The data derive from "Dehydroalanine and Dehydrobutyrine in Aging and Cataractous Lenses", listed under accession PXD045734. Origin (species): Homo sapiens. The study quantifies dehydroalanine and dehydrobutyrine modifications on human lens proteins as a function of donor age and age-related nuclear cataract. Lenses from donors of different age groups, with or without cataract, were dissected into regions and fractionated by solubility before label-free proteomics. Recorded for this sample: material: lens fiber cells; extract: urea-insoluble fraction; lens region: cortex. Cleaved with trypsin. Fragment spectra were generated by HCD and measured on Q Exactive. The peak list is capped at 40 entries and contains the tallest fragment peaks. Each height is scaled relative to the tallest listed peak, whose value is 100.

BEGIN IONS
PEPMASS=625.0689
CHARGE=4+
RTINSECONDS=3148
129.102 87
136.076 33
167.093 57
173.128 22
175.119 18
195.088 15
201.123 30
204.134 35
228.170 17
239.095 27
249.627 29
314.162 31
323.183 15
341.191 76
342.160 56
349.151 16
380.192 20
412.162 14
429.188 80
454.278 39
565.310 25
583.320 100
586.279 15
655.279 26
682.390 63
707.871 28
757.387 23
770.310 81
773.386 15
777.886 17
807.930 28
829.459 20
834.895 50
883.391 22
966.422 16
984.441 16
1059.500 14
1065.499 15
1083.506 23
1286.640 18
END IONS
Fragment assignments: y1-H2O+ 129.102; a1+ 167.093; int TV-CO 173.128; int HG 195.088; int TV 201.123; y2+ 204.134; int VK 228.170; a2+ 314.162; y3-H2O+ 323.183; y3+ 341.191; b2+ 342.160; int EIH 380.192; b3+ 429.188; y4+ 454.278; y5-H2O+ 565.310; y5+ 583.320; b5+ 655.279; y6+ 682.390; y12++ 707.871; b6+ 770.310; y14++ 807.930; y7+ 829.459; b14++ 834.895; b7+ 883.391; b8-H2O+ 966.422; b8+ 984.441; y9+ 1059.500; b9-H2O+ 1065.499; b9+ 1083.506; y11+ 1286.640
Putative peptide: H[+57.0215]FSPEDLTVKVQDDFVEIHGK
ID confidence: 0.50
Competing matches: [+57.0215]-HFSPEDLTVKVQDDFVEIHGK (confidence 0.40)
From protein: Alpha-crystallin A chain (CRYAA, P02489)
Protein positions: 79-99
Taxon: Homo sapiens